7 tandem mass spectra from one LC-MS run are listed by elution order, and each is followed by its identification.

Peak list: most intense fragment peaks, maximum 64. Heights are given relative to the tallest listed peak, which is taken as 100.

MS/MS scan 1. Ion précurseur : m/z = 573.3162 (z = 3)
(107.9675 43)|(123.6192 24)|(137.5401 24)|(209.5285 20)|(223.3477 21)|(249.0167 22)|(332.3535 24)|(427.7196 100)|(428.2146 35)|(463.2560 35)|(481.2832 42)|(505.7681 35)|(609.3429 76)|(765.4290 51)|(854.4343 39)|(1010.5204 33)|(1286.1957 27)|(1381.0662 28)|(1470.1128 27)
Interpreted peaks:
427.7196	b7 2+
481.2832	y5
505.7681	b9 2+
609.3429	y6
765.4290	y8
854.4343	b7
1010.5204	b9
ID: SHR[Label:13C(6)]PQQNVGVQGAATR[Label:13C(6)]
Posterior probability: 90%
Runners-up: nothing close

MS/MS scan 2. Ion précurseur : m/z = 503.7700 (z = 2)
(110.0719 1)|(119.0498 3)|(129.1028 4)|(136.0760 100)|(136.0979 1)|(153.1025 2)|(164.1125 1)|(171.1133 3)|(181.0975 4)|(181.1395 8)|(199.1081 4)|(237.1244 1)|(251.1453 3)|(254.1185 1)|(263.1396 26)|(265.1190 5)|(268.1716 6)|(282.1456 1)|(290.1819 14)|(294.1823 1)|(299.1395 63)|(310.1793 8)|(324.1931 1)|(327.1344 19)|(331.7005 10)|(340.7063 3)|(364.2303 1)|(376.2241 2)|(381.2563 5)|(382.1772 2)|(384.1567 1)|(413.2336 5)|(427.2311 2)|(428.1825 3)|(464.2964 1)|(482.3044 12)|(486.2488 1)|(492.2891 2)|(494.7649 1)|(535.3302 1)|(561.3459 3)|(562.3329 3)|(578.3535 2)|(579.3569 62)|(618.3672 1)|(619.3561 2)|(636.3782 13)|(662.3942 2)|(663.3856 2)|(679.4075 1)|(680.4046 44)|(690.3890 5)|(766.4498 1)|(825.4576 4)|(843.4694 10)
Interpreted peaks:
136.0760	imm(Y)
164.1125	y1-NH3
171.1133	int TP-CO
181.0975	int TP-H2O
181.1395	y1
199.1081	int TP
237.1244	int YT-CO
251.1453	y2-NH3
265.1190	int YT
268.1716	y2
290.1819	y5 2+
299.1395	a2
327.1344	b2
331.7005	y6-H2O 2+
340.7063	y6 2+
364.2303	y3-NH3
381.2563	y3
413.2336	y7-H2O 2+
428.1825	b3
464.2964	y4-H2O
482.3044	y4
494.7649	prec-H2O 2+
561.3459	y5-H2O
562.3329	y5-NH3
579.3569	y5
662.3942	y6-H2O
680.4046	y6
825.4576	y7-H2O
843.4694	y7
ID: YYTPTISR[Label:13C(6)]
Posterior probability: 99%
Runners-up: nothing close

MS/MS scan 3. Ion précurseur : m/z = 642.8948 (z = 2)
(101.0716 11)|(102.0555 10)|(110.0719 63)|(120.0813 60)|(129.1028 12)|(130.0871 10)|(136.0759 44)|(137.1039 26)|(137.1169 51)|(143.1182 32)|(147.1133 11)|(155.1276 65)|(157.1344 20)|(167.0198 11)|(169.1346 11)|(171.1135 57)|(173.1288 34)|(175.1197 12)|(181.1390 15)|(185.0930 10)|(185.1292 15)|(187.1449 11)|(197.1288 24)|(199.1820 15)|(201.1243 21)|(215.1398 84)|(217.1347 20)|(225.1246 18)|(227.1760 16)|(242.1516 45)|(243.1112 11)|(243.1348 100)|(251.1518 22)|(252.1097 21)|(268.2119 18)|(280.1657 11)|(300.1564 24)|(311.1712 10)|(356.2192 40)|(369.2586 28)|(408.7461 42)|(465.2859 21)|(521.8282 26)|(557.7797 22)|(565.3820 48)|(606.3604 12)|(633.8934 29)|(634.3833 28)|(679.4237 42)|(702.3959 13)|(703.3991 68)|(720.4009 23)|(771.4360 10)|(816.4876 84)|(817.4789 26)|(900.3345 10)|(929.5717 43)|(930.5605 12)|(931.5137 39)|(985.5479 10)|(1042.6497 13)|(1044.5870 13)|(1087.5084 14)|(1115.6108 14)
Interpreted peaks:
102.0555	a1
110.0719	imm(H)
137.1169	y1-H2O
155.1276	y1
169.1346	int PV-CO
173.1288	int VT-CO
197.1288	int PV
199.1820	int LI-CO
201.1243	int VT
215.1398	a2
225.1246	b2-H2O
227.1760	int LI
243.1348	b2
251.1518	int LH
252.1097	int HN
268.2119	y2
311.1712	int NPV
356.2192	b3
369.2586	y3
408.7461	y7 2+
465.2859	y8 2+
521.8282	y9 2+
565.3820	y5
606.3604	b5
633.8934	prec-H2O 2+
634.3833	prec-NH3 2+
679.4237	y6
702.3959	b6-H2O
720.4009	b6
816.4876	y7
929.5717	y8
1042.6497	y9
ID: ELILHNPVTLK[Label:13C(6)15N(2)]
Posterior probability: 99%
Runners-up: nothing close

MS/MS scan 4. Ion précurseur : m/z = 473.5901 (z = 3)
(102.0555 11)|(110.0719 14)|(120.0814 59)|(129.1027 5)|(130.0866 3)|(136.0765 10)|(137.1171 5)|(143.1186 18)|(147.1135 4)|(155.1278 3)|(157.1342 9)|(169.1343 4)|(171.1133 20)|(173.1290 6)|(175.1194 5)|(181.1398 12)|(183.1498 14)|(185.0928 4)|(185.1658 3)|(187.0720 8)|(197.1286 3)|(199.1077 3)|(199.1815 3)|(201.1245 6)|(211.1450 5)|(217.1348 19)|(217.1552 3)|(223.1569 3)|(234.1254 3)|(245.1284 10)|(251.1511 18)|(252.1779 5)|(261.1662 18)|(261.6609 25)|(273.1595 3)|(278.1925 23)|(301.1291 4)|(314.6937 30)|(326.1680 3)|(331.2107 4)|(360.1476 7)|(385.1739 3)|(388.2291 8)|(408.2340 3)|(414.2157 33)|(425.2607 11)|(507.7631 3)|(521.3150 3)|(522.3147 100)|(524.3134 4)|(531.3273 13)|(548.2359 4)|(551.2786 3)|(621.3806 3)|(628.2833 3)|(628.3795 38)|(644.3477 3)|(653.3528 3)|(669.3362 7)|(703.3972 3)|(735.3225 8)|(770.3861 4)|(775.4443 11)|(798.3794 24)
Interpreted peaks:
102.0555	imm(E)
110.0719	imm(H)
120.0814	imm(F)
136.0765	imm(Y)
169.1343	int VP-CO
171.1133	int PT-CO
181.1398	y1
187.0720	int GE
197.1286	int VP
199.1077	int PT
217.1348	int PF-CO
223.1569	a2
245.1284	int PF
251.1511	b2
261.1662	y2-NH3
261.6609	y4 2+
278.1925	y2
301.1291	int HY
326.1680	b6-H2O 2+
385.1739	int PTGE
408.2340	y3-NH3
414.2157	b3
425.2607	y3
522.3147	y4
621.3806	y5
669.3362	b6
770.3861	a7
798.3794	b7
ID: LHYPTGEVPFPR[Label:13C(6)]
Posterior probability: 99%
Runners-up: nothing close

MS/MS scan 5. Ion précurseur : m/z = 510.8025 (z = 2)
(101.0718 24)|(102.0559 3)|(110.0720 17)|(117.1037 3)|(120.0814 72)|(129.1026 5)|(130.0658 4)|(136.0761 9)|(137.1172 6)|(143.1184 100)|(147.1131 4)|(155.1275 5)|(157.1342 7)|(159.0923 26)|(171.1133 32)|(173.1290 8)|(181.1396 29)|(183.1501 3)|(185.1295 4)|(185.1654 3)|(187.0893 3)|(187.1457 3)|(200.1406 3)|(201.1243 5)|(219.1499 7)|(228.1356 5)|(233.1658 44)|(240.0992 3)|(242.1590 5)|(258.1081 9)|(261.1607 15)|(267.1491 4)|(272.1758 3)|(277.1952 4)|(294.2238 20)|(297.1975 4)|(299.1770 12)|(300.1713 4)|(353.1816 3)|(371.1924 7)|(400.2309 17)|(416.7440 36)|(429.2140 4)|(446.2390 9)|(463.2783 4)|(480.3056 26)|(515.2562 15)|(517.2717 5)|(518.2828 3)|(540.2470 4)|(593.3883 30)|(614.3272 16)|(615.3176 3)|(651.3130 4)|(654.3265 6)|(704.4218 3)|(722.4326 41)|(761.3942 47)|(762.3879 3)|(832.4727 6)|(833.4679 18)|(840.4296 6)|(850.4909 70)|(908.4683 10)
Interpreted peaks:
101.0718	imm(Q)
102.0559	imm(E)
143.1184	a2
159.0923	imm(W)
171.1133	b2
181.1396	y1
200.1406	int VQ-CO
228.1356	int VQ
240.0992	int QE-H2O
258.1081	int QE
272.1758	int LW-CO
277.1952	y2-NH3
294.2238	y2
297.1975	y4 2+
300.1713	int LW
353.1816	int QEL-H2O
371.1924	int QEL
416.7440	y6-H2O 2+
429.2140	int ELW
463.2783	y3-NH3
480.3056	y3
593.3883	y4
704.4218	y5-H2O
722.4326	y5
832.4727	y6-H2O
833.4679	y6-NH3
850.4909	y6
ID: AVQELWLR[Label:13C(6)]
Posterior probability: 99%
Runners-up: nothing close

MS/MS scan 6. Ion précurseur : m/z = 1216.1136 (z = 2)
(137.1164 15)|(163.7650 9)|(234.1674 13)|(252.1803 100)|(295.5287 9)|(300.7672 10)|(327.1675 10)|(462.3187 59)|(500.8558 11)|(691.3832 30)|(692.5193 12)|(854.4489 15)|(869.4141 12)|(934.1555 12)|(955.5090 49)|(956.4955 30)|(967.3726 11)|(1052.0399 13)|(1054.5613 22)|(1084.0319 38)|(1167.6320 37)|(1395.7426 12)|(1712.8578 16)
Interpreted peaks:
137.1164	y1-H2O
234.1674	y2-H2O
252.1803	y2
327.1675	int PTQ
462.3187	y4
691.3832	y7
854.4489	y8
955.5090	y9
1052.0399	y20-CH4SO 2+
1054.5613	y10
1084.0319	y20 2+
1167.6320	y11
1712.8578	y16
ID: YTPTQQGNM[Oxidation]QVLVTYGGDPIPK[Label:13C(6)15N(2)]
Posterior probability: 90%
Runners-up: nothing close

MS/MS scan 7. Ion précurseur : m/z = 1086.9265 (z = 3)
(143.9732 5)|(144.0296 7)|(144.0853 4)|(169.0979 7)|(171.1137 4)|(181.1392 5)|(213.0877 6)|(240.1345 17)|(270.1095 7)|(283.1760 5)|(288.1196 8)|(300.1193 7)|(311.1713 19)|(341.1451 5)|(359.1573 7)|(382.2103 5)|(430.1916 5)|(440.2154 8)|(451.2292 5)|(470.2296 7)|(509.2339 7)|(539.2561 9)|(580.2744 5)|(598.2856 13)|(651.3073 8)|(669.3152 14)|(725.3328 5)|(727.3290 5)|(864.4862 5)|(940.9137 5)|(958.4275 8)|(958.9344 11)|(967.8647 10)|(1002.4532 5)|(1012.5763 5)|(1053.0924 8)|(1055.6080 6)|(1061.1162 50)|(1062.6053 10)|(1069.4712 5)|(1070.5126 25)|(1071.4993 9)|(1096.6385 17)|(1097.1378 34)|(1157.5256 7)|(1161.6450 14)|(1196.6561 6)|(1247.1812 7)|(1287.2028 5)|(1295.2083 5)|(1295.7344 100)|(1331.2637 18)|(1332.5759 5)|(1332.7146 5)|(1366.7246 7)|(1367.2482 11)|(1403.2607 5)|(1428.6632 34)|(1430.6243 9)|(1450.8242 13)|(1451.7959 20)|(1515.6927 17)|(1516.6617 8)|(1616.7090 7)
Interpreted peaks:
169.0979	int AP
181.1392	y1
240.1345	int AAP
270.1095	b3-H2O
288.1196	b3
311.1713	int AAPA
341.1451	b4-H2O
359.1573	b4
509.2339	b6-H2O
580.2744	b7-H2O
598.2856	b7
651.3073	b8-H2O
669.3152	b8
1012.5763	y19 2+
1061.1162	y20 2+
1096.6385	y21 2+
1097.1378	y21 2+ isotope
1196.6561	y23 2+
1247.1812	y24 2+
1287.2028	y25-NH3 2+
1295.7344	y25 2+
1331.2637	y26 2+
1450.8242	y29 2+
ID: ESAAPAAAPTAEAPPPSVVTR[Label:13C(6)]PEPQALPSPAIR[Label:13C(6)]
Posterior probability: 90%
Runners-up: nothing close

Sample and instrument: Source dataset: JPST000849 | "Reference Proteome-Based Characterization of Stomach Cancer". Species: Homo sapiens. Experimental condition: strain: SNU-16; material: cells; health: stomach cancer; fraction: fraction 6. The protein sample was treated with trypsin for digestion. The instrument in this experiment was Q Exactive; ions were fragmented by HCD.